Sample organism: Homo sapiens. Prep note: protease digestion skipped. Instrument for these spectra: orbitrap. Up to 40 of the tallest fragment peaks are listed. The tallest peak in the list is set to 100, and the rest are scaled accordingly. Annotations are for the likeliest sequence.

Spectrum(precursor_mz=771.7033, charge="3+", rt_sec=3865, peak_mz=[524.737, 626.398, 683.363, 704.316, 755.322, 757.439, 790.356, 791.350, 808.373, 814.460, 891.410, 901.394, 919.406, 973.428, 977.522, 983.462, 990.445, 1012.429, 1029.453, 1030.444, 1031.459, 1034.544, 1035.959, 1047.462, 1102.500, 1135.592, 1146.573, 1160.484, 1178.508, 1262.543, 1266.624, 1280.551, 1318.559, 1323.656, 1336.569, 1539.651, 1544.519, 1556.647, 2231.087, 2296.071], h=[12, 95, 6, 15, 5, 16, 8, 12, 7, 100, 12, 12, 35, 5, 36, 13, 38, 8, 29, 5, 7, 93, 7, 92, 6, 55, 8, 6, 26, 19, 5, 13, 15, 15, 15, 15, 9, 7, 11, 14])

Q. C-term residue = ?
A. Leucine or isoleucine, symbol L/I.

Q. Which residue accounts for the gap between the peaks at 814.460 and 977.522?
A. The two peaks differ by 163.062; this matches tyrosine (Y), residue mass 163.063.

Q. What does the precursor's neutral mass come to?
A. 2312.088 Da, calculated as (m/z − 1.00728) × 3.

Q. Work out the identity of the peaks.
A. 814.460 (y7), 626.398 (y5), 1034.544 (y9), 1047.462 (b11), 1135.592 (y10), 990.445 (b10), 977.522 (y8), 919.406 (b9), 1029.453 (b11-18), 1178.508 (b12), 757.439 (y6), 1318.559 (b14-18), 1323.656 (y12), 1336.569 (b14), 704.316 (b7), 983.462 (b11-64), 901.394 (b9-18), 791.350 (b8), 891.410 (a9), 1556.647 (b16), 1160.484 (b12-18), 1030.444 (b11-17), 1266.624 (y11)

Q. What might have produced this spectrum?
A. M(ox)GTNRGASQAGMTGYGMPRQIL, confident, 99%

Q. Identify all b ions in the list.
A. b7, b8, b9, b10, b11, b12, b14 and b16.